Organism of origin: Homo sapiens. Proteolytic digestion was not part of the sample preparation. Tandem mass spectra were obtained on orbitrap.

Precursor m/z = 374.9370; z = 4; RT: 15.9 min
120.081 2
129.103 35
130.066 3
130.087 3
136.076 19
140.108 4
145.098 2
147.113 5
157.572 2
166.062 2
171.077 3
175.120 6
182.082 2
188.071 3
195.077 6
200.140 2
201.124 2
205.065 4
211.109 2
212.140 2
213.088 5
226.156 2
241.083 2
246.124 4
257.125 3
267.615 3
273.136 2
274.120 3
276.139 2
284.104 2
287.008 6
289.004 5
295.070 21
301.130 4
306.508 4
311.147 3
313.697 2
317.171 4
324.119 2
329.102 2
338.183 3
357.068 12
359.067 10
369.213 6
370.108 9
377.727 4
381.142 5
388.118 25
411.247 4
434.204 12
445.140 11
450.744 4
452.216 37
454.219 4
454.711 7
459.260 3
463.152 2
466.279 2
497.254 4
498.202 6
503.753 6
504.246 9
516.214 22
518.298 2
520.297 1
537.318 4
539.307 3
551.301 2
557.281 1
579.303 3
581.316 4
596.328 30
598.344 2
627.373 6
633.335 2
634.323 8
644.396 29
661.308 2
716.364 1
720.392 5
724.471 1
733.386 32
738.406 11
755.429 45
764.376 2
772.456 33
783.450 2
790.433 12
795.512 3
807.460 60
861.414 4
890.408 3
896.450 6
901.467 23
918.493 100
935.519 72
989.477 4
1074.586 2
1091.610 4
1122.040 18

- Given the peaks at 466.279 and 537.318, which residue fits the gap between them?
  It works out to 71.039, which fits alanine (A) (residue mass 71.037).

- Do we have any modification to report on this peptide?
  Yes. To report: oxidation on M3.

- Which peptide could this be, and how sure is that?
  #1 EEM(+15.99)GVQGGRAKRY, probability 99%

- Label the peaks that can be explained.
  918.493 y8-NH3, 935.519 y8, 807.460 y7, 388.118 b3-H2O, 136.076 imm. Y, 790.433 y7-NH3, 445.140 b4-H2O, 1091.610 y10, 537.318 y4, 338.183 y2, 241.083 b2-H2O, 182.082 y1, 1074.586 y10-NH3, 463.152 b4, 466.279 y3

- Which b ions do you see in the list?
  b4.

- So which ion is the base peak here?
  The signal at m/z 918.493 corresponds to y8-NH3, namely the last 8 residues (QGGRAKRY), charge 1+ after loss of ammonia.

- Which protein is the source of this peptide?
  Protein CASC3 (CASC3, O15234), residues 510 to 522.